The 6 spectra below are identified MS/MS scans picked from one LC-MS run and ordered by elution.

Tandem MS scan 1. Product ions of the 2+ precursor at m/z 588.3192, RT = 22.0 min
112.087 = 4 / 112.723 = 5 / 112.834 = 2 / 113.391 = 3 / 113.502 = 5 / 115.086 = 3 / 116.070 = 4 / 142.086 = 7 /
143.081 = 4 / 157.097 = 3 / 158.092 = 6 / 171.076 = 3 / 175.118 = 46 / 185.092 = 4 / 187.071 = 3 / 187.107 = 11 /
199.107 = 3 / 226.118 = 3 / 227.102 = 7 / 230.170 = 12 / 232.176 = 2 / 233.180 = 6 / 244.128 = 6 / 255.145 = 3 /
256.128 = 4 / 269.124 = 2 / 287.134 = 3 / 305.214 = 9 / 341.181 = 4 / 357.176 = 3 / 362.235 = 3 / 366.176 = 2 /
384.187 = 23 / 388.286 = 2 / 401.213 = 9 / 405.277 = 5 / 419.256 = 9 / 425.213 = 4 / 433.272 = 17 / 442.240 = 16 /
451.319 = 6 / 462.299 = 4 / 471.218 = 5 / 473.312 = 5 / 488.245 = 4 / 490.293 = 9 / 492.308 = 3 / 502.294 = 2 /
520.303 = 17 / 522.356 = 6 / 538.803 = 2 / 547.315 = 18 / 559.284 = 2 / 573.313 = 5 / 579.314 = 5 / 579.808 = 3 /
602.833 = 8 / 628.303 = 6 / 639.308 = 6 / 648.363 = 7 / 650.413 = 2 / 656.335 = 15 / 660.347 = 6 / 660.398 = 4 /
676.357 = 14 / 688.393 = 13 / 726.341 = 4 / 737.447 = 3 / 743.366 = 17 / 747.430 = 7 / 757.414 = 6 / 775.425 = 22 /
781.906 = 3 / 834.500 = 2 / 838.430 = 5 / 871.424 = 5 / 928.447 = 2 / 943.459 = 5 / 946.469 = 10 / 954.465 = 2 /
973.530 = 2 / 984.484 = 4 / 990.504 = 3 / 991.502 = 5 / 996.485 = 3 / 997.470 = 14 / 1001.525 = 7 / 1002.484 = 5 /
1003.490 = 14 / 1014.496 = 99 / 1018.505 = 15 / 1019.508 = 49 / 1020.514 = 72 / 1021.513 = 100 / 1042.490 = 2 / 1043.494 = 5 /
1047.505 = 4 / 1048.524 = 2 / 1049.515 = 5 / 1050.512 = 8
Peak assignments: imm(R-17) = 112.087; y1-17 = 158.092; y1 = 175.118; internal SPA = 256.128; y2-17 = 287.134; intact tag = 305.214; y3-17 = 384.187; y3 = 401.213; a1 = 405.277; b1 = 433.272; y4-17 = 471.218; y4 = 488.245; a2 = 492.308; b2-18 = 502.294; b2 = 520.303; y5 = 559.284; parent-18(2+) = 579.314; parent-17(2+) = 579.808; y6-17 = 639.308; y6 = 656.335; a4 = 660.398; b4 = 688.393; y7-17 = 726.341; y7 = 743.366; a5 = 747.430; b5-18 = 757.414; b5 = 775.425; a7 = 973.530; b7-17 = 984.484; b7 = 1001.525
Peptide: [TMTpro]-QSPASPER
Probability correct: 99%
Elemental formula: C43[13C]7H83N13[15N]2O17 | Cleavages seen: 6 of 7

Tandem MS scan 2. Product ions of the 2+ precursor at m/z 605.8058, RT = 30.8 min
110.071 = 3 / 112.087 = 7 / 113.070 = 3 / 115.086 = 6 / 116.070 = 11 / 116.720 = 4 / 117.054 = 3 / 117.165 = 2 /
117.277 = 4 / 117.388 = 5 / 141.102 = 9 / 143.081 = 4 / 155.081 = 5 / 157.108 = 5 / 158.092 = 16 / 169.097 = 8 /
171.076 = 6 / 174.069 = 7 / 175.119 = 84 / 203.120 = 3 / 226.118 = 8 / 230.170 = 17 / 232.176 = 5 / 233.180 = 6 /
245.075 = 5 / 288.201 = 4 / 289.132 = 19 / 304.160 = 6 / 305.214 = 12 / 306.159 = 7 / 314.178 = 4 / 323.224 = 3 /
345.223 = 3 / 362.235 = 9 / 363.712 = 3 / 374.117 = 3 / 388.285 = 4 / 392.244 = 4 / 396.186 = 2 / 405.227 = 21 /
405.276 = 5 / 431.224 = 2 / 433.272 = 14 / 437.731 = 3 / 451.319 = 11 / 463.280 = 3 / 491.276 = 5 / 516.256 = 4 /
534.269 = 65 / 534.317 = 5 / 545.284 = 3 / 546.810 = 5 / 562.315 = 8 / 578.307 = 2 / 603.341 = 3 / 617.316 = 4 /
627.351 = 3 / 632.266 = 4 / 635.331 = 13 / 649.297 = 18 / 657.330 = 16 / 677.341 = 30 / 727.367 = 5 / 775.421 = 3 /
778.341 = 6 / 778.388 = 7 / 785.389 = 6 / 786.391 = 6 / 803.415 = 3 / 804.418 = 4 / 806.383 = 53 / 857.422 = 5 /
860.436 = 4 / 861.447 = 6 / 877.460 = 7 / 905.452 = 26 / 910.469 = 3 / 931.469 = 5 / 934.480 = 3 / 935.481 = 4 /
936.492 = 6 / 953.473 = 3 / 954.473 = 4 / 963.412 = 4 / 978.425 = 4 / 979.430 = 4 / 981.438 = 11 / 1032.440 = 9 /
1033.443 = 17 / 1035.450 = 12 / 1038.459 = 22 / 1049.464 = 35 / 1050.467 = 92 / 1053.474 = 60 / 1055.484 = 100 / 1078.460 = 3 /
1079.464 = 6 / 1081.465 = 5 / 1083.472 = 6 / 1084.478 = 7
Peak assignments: imm(R-17) = 112.087; y1-18 = 157.108; y1-17 = 158.092; y1 = 175.119; y2-17 = 289.132; intact tag = 305.214; y2 = 306.159; internal EDE = 374.117; y3 = 405.227; a1 = 405.276; b1 = 433.272; y4-18 = 516.256; y4 = 534.269; a2 = 534.317; b2-17 = 545.284; b2 = 562.315; y5-17 = 632.266; y5 = 649.297; b3 = 677.341; y6 = 778.341; a4 = 778.388; b4 = 806.383; a5 = 877.460; b5 = 905.452
Peptide: [TMTpro]-QEDEVMR
Probability correct: 99%
Elemental formula: C43[13C]7H84N12[15N]2O18S | Cleavages seen: 6 of 6

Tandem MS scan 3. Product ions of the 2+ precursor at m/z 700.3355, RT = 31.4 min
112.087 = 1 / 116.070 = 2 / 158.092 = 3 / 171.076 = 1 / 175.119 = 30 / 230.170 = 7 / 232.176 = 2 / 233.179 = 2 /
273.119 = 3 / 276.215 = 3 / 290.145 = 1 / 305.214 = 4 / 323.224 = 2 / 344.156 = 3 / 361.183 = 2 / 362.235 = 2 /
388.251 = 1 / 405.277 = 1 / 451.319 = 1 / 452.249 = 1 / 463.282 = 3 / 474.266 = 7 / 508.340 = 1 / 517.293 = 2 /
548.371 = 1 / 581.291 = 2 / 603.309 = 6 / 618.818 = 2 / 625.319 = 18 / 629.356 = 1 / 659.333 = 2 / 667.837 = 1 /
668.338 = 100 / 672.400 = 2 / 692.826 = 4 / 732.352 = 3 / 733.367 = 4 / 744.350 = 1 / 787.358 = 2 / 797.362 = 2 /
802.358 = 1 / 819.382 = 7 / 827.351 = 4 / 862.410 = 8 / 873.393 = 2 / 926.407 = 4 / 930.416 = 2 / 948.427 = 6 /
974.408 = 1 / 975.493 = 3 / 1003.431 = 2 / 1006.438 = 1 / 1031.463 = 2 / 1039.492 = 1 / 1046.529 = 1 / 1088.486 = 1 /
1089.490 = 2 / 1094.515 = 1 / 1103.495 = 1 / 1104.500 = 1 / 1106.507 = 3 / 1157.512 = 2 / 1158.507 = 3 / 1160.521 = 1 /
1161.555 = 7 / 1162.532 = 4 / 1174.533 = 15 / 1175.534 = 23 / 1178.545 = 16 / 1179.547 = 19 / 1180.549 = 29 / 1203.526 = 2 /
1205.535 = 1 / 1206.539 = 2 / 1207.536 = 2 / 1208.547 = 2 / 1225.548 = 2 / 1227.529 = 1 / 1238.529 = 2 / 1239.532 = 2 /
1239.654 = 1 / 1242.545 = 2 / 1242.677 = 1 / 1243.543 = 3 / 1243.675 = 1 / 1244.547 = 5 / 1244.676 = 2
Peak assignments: imm(R-17) = 112.087; y1-17 = 158.092; y1 = 175.119; y2-17 = 273.119; y2 = 290.145; intact tag = 305.214; y3-17 = 344.156; y3 = 361.183; b1 = 452.249; y4 = 474.266; b2-64 = 517.293; b2 = 581.291; y5 = 603.309; parent-64(2+) = 668.338; y6 = 732.352; b4-64 = 733.367; b4 = 797.362; y7-17 = 802.358; y7 = 819.382; b5-64 = 862.410; b5 = 926.407; y8-18 = 930.416; y8 = 948.427; b6-64 = 975.493; b6 = 1039.492; b7-64 = 1046.529; b8-64 = 1161.555; b8-18 = 1207.536; b8-18 13C = 1208.547; b8 = 1225.548
Peptide: [TMTpro]-M[Oxidation]ESEELADR
Probability correct: 99%
Elemental formula: C50[13C]7H95N13[15N]2O23S | Cleavages seen: 8 of 8

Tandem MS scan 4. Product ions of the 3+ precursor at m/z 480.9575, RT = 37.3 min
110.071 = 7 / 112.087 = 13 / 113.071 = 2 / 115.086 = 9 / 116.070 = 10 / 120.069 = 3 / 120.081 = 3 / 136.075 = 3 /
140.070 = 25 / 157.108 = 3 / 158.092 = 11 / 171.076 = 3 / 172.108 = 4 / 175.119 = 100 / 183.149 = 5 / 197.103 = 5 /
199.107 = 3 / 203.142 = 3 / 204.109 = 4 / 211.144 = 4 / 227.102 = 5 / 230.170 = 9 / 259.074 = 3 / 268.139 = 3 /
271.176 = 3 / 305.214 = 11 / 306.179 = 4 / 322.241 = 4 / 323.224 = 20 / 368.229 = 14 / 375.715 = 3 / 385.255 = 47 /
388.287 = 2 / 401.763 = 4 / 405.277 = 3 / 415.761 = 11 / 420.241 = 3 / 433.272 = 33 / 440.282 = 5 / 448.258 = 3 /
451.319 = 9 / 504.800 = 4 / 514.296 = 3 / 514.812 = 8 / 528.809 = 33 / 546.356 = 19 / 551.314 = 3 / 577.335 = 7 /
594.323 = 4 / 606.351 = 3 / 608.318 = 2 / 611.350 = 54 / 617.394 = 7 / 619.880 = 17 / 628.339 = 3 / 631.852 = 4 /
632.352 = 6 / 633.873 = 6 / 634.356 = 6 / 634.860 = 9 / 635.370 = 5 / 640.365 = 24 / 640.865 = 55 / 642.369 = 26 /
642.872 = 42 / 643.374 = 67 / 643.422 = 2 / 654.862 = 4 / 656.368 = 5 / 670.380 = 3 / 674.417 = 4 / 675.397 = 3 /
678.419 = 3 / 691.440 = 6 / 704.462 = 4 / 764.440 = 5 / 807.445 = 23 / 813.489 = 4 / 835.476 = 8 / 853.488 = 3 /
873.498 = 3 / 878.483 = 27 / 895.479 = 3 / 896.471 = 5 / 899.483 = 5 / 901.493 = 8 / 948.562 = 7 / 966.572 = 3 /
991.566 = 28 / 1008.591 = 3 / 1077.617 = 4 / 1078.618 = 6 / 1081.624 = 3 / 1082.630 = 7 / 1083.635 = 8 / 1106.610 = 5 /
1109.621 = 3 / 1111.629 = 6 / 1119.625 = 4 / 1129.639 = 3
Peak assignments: imm(R-17) = 112.087; y1-18 = 157.108; y1-17 = 158.092; y1 = 175.119; internal PL-28 = 183.149; internal PE-28 = 199.107; internal PL = 211.144; internal PE = 227.102; y2-17 = 271.176; intact tag = 305.214; y5(2+) = 306.179; y3-17 = 368.229; y6-17(2+) = 375.715; y3 = 385.255; a1 = 405.277; b5(2+) = 415.761; b1 = 433.272; y8(2+) = 448.258; y9(2+) = 504.800; y4 = 514.296; b7(2+) = 528.809; b2 = 546.356; b8(2+) = 577.335; y5-17 = 594.323; y5 = 611.350; b3 = 617.394; b9(2+) = 633.873; b4 = 674.417; y7-17 = 807.445; b5-17 = 813.489; y8-17 = 878.483; y9-17 = 991.566; y9 = 1008.591
Peptide: [TMTpro]-QLAGRPEPLR
Probability correct: 99%
Elemental formula: C57[13C]7H110N18[15N]2O17 | Cleavages seen: 9 of 9

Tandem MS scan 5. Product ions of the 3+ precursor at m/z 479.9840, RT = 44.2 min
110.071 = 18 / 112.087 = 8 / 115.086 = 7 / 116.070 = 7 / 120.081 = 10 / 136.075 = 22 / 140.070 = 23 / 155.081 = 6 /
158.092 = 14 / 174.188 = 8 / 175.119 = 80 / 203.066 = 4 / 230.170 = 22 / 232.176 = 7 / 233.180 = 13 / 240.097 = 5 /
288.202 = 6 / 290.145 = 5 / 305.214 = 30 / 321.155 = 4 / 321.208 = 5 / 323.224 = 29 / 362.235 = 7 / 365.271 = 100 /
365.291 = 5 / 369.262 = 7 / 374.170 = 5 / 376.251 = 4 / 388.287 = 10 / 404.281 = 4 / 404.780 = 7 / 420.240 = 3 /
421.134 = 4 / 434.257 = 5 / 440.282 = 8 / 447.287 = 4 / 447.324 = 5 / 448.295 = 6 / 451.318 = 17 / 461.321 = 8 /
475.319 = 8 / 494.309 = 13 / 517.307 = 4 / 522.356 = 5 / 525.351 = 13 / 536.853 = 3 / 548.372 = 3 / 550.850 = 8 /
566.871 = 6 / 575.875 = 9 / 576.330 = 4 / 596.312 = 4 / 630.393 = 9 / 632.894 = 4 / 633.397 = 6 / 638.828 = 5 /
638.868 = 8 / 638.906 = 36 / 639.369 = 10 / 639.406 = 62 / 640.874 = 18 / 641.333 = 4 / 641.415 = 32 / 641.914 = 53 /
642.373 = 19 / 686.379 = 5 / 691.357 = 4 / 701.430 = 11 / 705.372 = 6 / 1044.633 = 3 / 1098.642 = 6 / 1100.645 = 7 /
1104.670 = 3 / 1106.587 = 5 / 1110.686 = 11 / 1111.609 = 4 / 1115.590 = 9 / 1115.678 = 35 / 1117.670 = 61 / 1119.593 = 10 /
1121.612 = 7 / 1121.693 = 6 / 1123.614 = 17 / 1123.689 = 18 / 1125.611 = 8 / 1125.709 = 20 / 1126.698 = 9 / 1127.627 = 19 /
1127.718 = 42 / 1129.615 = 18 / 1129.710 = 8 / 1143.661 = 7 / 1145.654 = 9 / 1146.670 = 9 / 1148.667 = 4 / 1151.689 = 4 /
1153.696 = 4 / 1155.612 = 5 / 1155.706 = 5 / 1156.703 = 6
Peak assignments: imm(R-17) = 112.087; y1-17 = 158.092; y1 = 175.119; y2 = 288.202; intact tag = 305.214; b1(2+) = 369.262; b2(2+) = 404.780; b3(2+) = 461.321; y4 = 517.307; b4(2+) = 525.351; b5-18(2+) = 566.871; b5(2+) = 575.875; y5 = 630.393; y6 = 701.430
Peptide: [TMTpro]-K[TMTpro]ALQTLR
Probability correct: 90%
Elemental formula: C52[13C]14H118N14[15N]4O16 | Cleavages seen: 6 of 6

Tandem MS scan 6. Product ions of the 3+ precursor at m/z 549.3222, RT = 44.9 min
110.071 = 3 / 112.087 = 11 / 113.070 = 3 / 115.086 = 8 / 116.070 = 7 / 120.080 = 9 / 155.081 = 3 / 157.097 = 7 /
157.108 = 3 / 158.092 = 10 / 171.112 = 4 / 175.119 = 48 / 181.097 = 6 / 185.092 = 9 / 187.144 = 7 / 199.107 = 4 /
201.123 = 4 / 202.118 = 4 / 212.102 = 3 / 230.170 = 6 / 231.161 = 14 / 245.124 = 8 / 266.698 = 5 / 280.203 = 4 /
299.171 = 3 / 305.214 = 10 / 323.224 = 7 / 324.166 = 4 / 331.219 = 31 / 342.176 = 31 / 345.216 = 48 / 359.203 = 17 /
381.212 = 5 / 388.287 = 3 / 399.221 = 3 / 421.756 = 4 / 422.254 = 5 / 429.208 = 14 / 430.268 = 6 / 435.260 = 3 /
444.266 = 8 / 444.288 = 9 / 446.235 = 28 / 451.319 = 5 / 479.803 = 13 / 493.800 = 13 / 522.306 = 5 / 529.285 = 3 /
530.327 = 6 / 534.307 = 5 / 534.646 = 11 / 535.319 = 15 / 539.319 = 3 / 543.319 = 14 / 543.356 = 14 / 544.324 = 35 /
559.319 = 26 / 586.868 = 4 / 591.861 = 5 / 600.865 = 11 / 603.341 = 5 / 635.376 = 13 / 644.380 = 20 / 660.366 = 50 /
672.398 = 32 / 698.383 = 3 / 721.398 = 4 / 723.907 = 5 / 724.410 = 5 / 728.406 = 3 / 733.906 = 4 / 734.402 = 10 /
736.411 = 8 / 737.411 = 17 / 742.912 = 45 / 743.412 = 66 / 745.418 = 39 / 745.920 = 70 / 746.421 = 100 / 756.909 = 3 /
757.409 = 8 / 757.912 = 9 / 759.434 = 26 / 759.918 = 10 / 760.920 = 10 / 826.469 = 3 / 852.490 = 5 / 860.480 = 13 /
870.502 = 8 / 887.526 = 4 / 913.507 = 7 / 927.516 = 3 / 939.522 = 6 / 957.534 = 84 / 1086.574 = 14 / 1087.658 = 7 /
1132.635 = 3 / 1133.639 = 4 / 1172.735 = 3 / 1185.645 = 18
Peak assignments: imm(R-17) = 112.087; internal SP-28 = 157.097; y1-18 = 157.108; y1-17 = 158.092; internal PT-28 = 171.112; y1 = 175.119; internal PT-18 = 181.097; internal SP = 185.092; internal PT = 199.107; internal TV = 201.123; b1(2+) = 231.161; y2-17 = 245.124; intact tag = 305.214; y3-17 = 342.176; b3(2+) = 345.216; y3 = 359.203; internal PTVT = 399.221; y4-17 = 429.208; b5-18(2+) = 435.260; b5(2+) = 444.266; y4 = 446.235; b6(2+) = 493.800; b7-18(2+) = 535.319; parent-18(3+) = 543.319; b2-17 = 543.356; b7(2+) = 544.324; y5 = 559.319; b8-18(2+) = 591.861; b8(2+) = 600.865; b9-18(2+) = 635.376; b9(2+) = 644.380; y6 = 660.366; b3-17 = 672.398; y7 = 759.434; y8 = 860.480; b5-17 = 870.502; b5 = 887.526; y9-18 = 939.522; y9 = 957.534; y10 = 1086.574; y11 = 1185.645
Peptide: [TMTpro]-RVEPTVTISPSR
Probability correct: 99%
Elemental formula: C65[13C]7H125N19[15N]2O22 | Cleavages seen: 10 of 11

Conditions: The specimen is from Homo sapiens. The digestion used trypsin. Fragmentation was carried out by HCD, with Orbitrap Exploris 480 as the instrument.